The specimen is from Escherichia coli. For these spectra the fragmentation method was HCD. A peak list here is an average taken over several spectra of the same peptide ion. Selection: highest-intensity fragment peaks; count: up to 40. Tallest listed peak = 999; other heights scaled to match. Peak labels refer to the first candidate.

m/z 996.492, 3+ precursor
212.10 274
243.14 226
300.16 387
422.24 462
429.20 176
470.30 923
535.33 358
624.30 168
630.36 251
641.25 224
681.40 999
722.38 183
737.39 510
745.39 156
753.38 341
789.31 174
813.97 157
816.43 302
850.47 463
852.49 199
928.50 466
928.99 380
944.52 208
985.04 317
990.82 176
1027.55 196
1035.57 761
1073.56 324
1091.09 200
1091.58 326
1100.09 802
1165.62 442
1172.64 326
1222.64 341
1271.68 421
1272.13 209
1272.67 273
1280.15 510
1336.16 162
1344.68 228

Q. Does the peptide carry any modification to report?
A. None.

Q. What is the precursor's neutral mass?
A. Neutral mass = 3 × (m/z − 1.00728) = 2986.454 Da.

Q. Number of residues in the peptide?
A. Number of residues: 27.

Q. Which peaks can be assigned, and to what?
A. {"y_6+": 630.36, "y_7+": 745.39, "y_8+": 816.43, "y_9+": 944.52, "y_10+": 1073.56, "y_11+": 1172.64, "y_12+": 1271.68, "y_15++": 813.97, "y_17++": 928.50, "y_18++": 985.04, "y_19++": 1035.57, "y_20++": 1100.09, "y_21++": 1165.62, "y_22++": 1222.64, "y_23++": 1280.15, "y_24++": 1344.68, "b_3+": 300.16, "b_4+": 429.20, "b_7+": 789.31, "b_23++": 1272.13, "y_20-H2O++": 1091.09, "y_20-NH3++": 1091.58, "y_24-NH3++": 1336.16, "b_6-NH3+": 641.25, "p-NH3+++": 990.82, "internal LE": 243.14, "y_17++ iso1": 928.99, "y_12+ iso1": 1272.67}

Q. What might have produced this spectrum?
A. ADLEDNMETLNDNLKVVEKADNAAQVK, very strong, 99%